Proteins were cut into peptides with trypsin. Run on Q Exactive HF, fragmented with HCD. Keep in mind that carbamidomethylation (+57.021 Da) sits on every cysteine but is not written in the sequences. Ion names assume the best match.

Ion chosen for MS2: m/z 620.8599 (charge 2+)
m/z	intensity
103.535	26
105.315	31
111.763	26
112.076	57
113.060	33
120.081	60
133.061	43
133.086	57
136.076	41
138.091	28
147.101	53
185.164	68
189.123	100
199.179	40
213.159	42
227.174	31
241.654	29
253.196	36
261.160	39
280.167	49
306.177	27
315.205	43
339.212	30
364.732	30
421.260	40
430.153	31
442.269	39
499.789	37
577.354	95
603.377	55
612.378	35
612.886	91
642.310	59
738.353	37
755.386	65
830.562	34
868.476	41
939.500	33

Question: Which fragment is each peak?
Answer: 189.123 = y2; 213.159 = b2; 642.310 = b6; 755.386 = b7; 868.476 = b8; 939.500 = b9; 738.353 = b7-NH3; 185.164 = a2; 430.153 = internal NAED

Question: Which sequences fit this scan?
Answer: IVNAEDILAIIG [confident]

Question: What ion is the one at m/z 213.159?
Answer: The annotation at m/z 213.159 is b2, which stands for the first 2 residues (IV), charge 1+.

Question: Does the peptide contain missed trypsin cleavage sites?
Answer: No missed cleavages.

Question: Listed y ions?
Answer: y2.